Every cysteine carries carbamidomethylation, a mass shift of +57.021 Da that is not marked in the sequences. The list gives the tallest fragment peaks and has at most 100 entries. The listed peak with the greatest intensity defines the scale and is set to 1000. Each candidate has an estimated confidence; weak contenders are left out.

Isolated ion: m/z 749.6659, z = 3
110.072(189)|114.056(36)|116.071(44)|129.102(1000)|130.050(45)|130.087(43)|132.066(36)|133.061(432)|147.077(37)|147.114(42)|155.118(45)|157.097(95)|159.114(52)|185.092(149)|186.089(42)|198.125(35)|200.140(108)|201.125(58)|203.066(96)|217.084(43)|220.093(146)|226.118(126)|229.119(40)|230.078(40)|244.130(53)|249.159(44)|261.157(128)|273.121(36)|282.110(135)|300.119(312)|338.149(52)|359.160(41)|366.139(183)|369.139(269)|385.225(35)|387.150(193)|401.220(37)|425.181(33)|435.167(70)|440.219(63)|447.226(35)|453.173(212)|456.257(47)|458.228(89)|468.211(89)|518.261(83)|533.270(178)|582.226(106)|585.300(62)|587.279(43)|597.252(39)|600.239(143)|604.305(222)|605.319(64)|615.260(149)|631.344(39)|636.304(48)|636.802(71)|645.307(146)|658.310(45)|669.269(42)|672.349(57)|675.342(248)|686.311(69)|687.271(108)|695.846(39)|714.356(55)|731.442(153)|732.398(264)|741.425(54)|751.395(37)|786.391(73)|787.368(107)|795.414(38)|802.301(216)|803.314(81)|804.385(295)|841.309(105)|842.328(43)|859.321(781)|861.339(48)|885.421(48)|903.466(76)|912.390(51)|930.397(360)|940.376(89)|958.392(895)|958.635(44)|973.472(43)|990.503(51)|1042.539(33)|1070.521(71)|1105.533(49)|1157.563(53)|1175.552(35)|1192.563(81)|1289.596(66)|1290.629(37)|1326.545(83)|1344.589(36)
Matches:
#1 [+42.0106]-ADHSFSDGVPSDSVEAAKNASN (very strong, 99%)
Elemental formula: C92H139N27O39
Calculated mass: 2245.9723 Da
Precursor error: +1.6 ppm
Intensity explained: 70%
Cleavages seen: 15 of 21
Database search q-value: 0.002
From protein: Nucleosome assembly protein 1-like 4 (NAP1L4, Q99733)
Species: Homo sapiens
Residues whose order the peaks leave open: D2-H3, P10-S13, K18-A20
Assigned peaks: imm H 110.072, b1 114.056, int(GV-CO) 129.102, y1 133.061, int(GV) 157.097, int(PS) 185.092, int(NA) 186.089, int(AK) 200.140, int(VE-CO) 201.125, y2-NH3 203.066, y2 220.093, int(VE) 229.119, y3-H2O 273.121, int(PSD-H2O) 282.110, int(PSD) 300.119, a3 338.149, b3 366.139, int(PSDS) 387.150, a4 425.181, b4-H2O 435.167, b4 453.173, y5 533.270, b5-H2O 582.226, y6-NH3 587.279, b5 600.239, y6 604.305, int(PSDSVE) 615.260, y13-H2O++ 636.304, y13-H2O++ 13C 636.802, y13++ 645.307, y7-NH3 658.310, b6-H2O 669.269, y7 675.342, b6 687.271, y8-NH3 787.368, b7 802.301, y8 804.385, b8-H2O 841.309, b8 859.321, y9 903.466, a9 930.397, b9-H2O 940.376, b9 958.392, y10-NH3 973.472, y13 1289.596

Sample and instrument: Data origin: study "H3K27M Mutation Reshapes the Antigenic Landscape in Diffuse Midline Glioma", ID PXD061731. Species sampled: Homo sapiens. The study asks how the H3K27M histone mutation shapes HLA class I peptide presentation in paediatric diffuse midline glioma. Patient-derived H3K27M-mutant cell lines and isogenic lines with the mutant allele knocked out were profiled by immunopeptidomics, basal and after IFN-gamma stimulation. This subset holds the untreated BT245 parental and knockout samples, each as two acetonitrile fraction pools. Sample conditions: strain: BT245; material: cells; genotype: H3K27M knockout (mutant H3F3A allele disrupted); health: diffuse midline glioma, H3K27-altered; treatment: untreated; medium: tumour stem medium; extract: HLA class I immunoprecipitation (W6/32). A protease was not used on the sample before the peptides were measured. Spectra were acquired by HCD fragmentation; the instrument was Orbitrap Exploris 480.